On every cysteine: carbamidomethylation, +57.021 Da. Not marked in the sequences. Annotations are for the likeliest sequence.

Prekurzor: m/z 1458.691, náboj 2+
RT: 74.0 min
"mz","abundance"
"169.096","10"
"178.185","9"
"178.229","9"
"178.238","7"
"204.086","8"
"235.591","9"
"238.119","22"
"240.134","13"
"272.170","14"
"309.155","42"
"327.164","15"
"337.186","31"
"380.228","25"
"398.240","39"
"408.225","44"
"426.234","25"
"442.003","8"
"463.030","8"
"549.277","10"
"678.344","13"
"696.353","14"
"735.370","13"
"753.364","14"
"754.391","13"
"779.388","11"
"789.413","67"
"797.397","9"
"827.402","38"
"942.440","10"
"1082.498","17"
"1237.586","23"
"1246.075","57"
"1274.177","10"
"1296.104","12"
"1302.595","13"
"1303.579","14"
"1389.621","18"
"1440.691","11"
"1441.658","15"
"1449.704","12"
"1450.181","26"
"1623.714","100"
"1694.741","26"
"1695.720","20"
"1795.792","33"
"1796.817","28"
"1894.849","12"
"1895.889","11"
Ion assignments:
272.170: y2 +PR
827.402: y6
942.440: y7 +D
1302.595: y10 +SSW
1389.621: y11 +S
1623.714: y13 +PH
1694.741: y14 +A
1795.792: y15 +T
1894.849: y16 +V
1082.498: y19^2+ +PTA
1246.075: y22^2+ +PET
169.096: b2 +AP
240.134: b3 +A
327.164: b4 +S
426.234: b5 +V
753.364: b8 +PET
1237.586: y22-17^2+
309.155: b4-18
408.225: b5-18
735.370: b8-18
398.240: a5
1449.704: precursor-18^2+
1450.181: precursor-17^2+
First choice: APASVPETPTAVTAPHSSSWDTYYQPR
Confidence in the match: 0.99
Modifications: none; Calculated mass: 2915.3726 Da; Intensity explained: 61%; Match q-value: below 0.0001; Organism: Homo sapiens; Observed mass: 2915.367 Da; Order not fixed by the main ion series: A1-P2, P6-T8, P9-A11, P15-H16, S18-W20, T22-Q25, P26-R27

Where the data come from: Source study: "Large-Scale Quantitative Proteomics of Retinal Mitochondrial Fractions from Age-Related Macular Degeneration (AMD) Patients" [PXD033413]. Sample origin: Homo sapiens. Digestion of the proteins employed trypsin. Mass spectrometer: Orbitrap Fusion Lumos.